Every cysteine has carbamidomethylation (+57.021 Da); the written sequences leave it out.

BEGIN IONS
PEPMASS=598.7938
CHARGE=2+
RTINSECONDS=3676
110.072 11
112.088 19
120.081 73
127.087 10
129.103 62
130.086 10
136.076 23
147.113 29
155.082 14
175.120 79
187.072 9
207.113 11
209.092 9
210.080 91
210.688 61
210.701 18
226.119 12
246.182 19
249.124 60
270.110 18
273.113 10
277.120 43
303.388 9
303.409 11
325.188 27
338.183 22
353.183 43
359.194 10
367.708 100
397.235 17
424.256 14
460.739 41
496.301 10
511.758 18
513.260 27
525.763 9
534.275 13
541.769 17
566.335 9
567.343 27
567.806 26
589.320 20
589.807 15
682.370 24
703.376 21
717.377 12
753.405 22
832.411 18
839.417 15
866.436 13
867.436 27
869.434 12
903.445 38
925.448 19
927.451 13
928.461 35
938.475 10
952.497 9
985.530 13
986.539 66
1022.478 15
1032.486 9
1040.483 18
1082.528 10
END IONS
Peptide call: FEADQQFRR
How sure: probable
Mass error: -0.3 ppm; Intensity explained: 34%; Bond coverage: 3 of 8; Observed mass: 1195.573 Da; Stretches of unproven order: F1-E2, A3-D4, Q5-R8
Fragment assignments: immonium R-NH3 = 112.088; immonium F = 120.081; y1 = 175.120; a2 = 249.124; b2 = 277.120; y5-NH3^2 = 359.194; y5^2 = 367.708; y7^2 = 460.739; y4-NH3 = 589.320; y5-NH3 = 717.377; y6-NH3 = 832.411; y7-NH3 = 903.445; b8 = 1022.478; y8-NH3 = 1032.486

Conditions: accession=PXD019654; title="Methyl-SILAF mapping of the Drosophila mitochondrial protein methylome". The sample was sourced from Drosophila melanogaster. Enzymatic digestion was performed using trypsin. MS/MS fragmentation: HCD.